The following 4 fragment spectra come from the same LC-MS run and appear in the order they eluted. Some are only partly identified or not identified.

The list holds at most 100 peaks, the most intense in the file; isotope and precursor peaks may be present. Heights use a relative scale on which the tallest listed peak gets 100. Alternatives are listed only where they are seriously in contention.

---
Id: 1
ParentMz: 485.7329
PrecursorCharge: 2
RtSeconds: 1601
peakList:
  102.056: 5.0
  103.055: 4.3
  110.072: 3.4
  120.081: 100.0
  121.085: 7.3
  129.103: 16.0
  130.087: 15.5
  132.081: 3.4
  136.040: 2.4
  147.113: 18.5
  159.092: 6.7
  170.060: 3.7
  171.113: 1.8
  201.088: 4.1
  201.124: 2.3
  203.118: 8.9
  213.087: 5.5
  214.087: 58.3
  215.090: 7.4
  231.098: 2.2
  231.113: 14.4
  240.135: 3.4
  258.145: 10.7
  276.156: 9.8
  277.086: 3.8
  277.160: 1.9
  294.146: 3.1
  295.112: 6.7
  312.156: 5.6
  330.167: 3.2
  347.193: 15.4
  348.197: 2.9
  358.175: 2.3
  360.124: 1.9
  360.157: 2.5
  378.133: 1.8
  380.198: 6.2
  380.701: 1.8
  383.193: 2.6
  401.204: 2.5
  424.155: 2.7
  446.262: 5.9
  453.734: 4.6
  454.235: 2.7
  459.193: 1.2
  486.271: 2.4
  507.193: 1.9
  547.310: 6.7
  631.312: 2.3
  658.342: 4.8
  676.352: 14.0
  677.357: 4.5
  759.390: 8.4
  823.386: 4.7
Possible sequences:
1) FM[+15.9949]ETVAEK (99%)
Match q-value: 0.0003; Taxon: Equus caballus
Explained peaks:
102.056,E immonium
120.081,F immonium
121.085,F immonium M+1
129.103,y1-H2O
130.087,y1-NH3
147.113,y1
171.113,internal-VA
201.088,internal-AE
201.124,internal-TV
213.087,internal-ET-H2O
231.098,internal-ET
231.113,b2-CH4SO
258.145,y2-H2O
276.156,y2
277.086,internal-M[+15.9949]E
277.160,y2 M+1
295.112,b2
330.167,y3-NH3
347.193,y3
348.197,y3 M+1
360.124,internal-M[+15.9949]ET-H2O
360.157,b3-CH4SO
378.133,internal-M[+15.9949]ET
401.204,internal-ETVA
424.155,b3
446.262,y4
453.734,p-CH4SO 2+
454.235,p-CH4SO 2+ M+1
507.193,b4-H2O
547.310,y5
631.312,b6-CH4SO
658.342,y6-H2O
676.352,y6
677.357,y6 M+1
759.390,y7-CH4SO
823.386,y7

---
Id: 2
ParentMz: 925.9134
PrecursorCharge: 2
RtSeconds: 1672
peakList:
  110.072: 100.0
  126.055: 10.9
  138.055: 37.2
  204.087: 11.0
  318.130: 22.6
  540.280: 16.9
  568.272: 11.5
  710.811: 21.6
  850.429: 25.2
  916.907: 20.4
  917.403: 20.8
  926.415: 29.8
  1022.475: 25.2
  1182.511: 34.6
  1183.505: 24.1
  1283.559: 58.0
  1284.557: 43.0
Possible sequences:
1) TTDLHTC[+57.0215]GDSVETASTR (90%)
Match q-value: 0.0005; Taxon: Equus caballus
Explained peaks:
110.072,H immonium
318.130,b3
540.280,a5
568.272,b5
710.811,y13 2+
850.429,y8
916.907,p-H2O 2+
917.403,p-H2O 2+ M+1
1022.475,y10
1182.511,y11
1183.505,y11 M+1
1283.559,y12
1284.557,y12 M+1

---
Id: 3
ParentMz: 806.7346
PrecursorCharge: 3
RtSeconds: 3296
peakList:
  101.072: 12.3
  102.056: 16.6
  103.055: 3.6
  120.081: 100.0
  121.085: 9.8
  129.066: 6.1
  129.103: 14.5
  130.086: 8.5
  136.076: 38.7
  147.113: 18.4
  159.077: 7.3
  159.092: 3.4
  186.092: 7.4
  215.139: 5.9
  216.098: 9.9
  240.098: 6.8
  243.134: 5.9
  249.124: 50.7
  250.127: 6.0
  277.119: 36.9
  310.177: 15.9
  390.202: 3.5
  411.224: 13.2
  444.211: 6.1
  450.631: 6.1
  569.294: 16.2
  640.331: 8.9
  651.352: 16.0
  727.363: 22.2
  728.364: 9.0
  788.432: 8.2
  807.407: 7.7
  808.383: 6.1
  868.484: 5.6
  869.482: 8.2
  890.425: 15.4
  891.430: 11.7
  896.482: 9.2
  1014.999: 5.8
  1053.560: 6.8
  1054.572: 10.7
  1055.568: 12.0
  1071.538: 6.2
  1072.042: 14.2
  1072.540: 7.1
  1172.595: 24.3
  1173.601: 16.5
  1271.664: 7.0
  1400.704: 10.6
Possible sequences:
1) FELELRPTGEVEQYSASATYK (99%)
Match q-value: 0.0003; Taxon: Equus caballus
Explained peaks:
101.072,Q immonium
102.056,E immonium
120.081,F immonium
121.085,F immonium M+1
129.103,y1-H2O
130.086,y1-NH3
136.076,Y immonium
147.113,y1
159.077,internal-TG
215.139,internal-EL-CO
243.134,internal-EL
249.124,a2
250.127,a2 M+1
277.119,b2
310.177,y2
390.202,b3
411.224,y3
569.294,y5
640.331,y6
727.363,y7
728.364,y7 M+1
788.432,b6
890.425,y8
891.430,y8 M+1
1014.999,y18 2+
1071.538,y19 2+
1072.042,y19 2+ M+1
1072.540,y19 2+ M+2
1172.595,b10
1173.601,b10 M+1
1271.664,b11
1400.704,b12

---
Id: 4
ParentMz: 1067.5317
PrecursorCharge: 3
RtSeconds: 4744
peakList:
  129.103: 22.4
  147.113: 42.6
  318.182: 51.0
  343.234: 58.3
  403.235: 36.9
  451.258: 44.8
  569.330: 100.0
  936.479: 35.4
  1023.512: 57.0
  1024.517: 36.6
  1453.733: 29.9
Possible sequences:
1) VFALAPGC[+57.0215]GTTSDSTVALGC[+57.0215]LVSGYFPEPVK (60%)
Explained peaks:
129.103,y1-H2O
147.113,y1
318.182,b3
343.234,y3
403.235,internal-FALA
569.330,y5
936.479,y8
1023.512,y9
1024.517,y9 M+1

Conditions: Organism(s): Equus caballus. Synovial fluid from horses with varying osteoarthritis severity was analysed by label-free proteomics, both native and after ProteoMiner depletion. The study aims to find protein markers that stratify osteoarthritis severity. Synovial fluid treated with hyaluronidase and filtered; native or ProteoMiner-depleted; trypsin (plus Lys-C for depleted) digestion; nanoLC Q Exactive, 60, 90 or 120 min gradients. Conditions of this sample: material: synovial fluid; extract: ProteoMiner depleted. The proteins underwent trypsin digestion. What were the spectra measured on? Q Exactive.